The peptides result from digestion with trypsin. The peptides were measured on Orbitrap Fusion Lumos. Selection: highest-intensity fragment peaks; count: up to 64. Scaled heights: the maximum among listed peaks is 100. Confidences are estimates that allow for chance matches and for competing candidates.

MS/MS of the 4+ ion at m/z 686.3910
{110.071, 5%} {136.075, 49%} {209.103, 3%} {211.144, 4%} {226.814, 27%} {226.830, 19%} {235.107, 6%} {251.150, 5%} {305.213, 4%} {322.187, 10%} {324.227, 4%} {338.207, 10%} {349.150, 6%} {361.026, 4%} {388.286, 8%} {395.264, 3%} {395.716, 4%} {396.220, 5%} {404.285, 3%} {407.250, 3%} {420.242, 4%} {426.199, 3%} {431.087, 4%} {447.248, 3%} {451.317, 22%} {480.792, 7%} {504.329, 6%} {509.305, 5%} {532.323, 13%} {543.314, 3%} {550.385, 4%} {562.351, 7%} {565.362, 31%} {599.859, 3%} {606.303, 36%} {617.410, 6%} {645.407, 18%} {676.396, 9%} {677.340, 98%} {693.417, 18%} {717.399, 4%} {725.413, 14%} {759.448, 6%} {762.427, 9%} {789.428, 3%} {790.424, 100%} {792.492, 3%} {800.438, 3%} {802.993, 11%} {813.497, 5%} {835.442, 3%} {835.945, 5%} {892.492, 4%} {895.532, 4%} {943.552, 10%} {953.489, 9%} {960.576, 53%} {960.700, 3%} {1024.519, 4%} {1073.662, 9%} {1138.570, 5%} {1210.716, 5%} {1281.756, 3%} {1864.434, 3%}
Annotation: 790.424 b_5+ | 677.340 b_4+ | 960.576 y_6+ | 136.075 imm(Y) | 606.303 b_3+ | 565.362 y_2+ | 451.317 y_1+ | 693.417 y_3+ | 645.407 internal PLLAHL | 532.323 internal PLLAH | 802.993 y_12++ | 322.187 internal LAH | 943.552 y_6-NH3+ | 762.427 a_5+ | 953.489 b_6+ | 1073.662 y_7+ | 676.396 y_3-NH3+ | 480.792 y_6++ | 235.107 internal YA | 349.150 internal YAN | 110.071 imm(H) | 835.945 b_13++ M+1 | 1138.570 b_8+ | 251.150 internal HL | 1210.716 y_8+ | 396.220 internal ANPL | 420.242 b_1+ | 305.213 whole tag | 324.227 internal PLL | 211.144 internal PL | 1024.519 b_7+ | 895.532 y_14++ | 835.442 b_13++ | 395.264 internal PLLA | 792.492 y_4+ | 1281.756 y_9+ | 209.103 internal AH
Matches: {"(+304.21)-DADAIYANPLLAHLPAVQNK(+304.21)": "near certain, 99%"}
Modifications: a TMTpro tag on the N-terminus and a TMTpro tag on K20 | Backbone bonds with an ion: 15 of 19 | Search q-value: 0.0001 | Neutral mass: 2741.535 Da